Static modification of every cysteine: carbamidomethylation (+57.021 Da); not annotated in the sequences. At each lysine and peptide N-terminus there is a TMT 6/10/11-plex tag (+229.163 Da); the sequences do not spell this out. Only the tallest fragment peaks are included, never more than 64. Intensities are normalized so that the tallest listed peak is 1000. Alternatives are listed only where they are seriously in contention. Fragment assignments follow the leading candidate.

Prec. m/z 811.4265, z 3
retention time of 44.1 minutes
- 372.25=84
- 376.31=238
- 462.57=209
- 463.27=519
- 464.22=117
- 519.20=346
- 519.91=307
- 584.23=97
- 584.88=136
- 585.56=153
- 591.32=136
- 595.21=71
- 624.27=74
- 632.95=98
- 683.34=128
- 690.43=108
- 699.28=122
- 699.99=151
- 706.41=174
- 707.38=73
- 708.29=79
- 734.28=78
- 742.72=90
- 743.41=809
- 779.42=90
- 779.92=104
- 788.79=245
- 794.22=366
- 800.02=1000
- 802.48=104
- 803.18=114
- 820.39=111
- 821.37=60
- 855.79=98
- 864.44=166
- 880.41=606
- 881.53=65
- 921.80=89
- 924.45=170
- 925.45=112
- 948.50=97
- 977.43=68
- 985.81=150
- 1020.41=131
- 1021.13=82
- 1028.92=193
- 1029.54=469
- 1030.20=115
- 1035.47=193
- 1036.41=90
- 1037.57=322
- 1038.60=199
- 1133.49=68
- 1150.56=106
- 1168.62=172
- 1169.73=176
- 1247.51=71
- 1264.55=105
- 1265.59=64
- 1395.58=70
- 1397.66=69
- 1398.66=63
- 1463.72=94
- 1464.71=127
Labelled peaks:
376.31  y_1
463.27  y_2
591.32  y_3
706.41  y_4
820.39  y_5
948.50  y_6
1035.47  y_7
1150.56  y_8
1264.55  y_9
1395.58  y_10
372.25  b_2
584.23  b_4
683.34  b_5
924.45  b_7
1037.57  b_8
519.20  b_8^2
1168.62  b_9
584.88  b_9^2
1397.66  b_11
699.28  b_11^2
742.72  b_12^2
1028.92  b_17^2
1133.49  y_8-17
1247.51  y_9-17
690.43  b_11-18^2
632.95  y_9^2 or b_10-18^2
802.48  y_12-18^2 or y_5-18
464.22  y_2+i
707.38  y_4+i
821.37  y_5+i
925.45  b_7+i
1036.41  y_7+i
1038.60  b_8+i
1398.66  b_11+i
Best candidate: AAPDVQLLMNDSQNDQSK (0.99)
Modifications: only the fixed ones; Precursor error: +6.5 ppm; Cleavages seen: 14 of 17; Organism: Escherichia coli; Measured neutral mass: 2431.258 Da

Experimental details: Organism(s): Escherichia coli. DH5-alpha E. coli grown in LB, lysed, trypsin-digested, TMT-labelled and multiplexed with varying carrier proteome and BSA; analysed on Orbitrap Fusion by data-dependent MS2 or SPS-MS3 with real-time search. Sample conditions: strain: DH5-alpha; material: cell lysate digest; medium: LB broth. Enzyme used for proteolysis: trypsin. Instrument: Orbitrap Fusion (fragmentation by CID). Fragment tolerance: 0.5 m/z.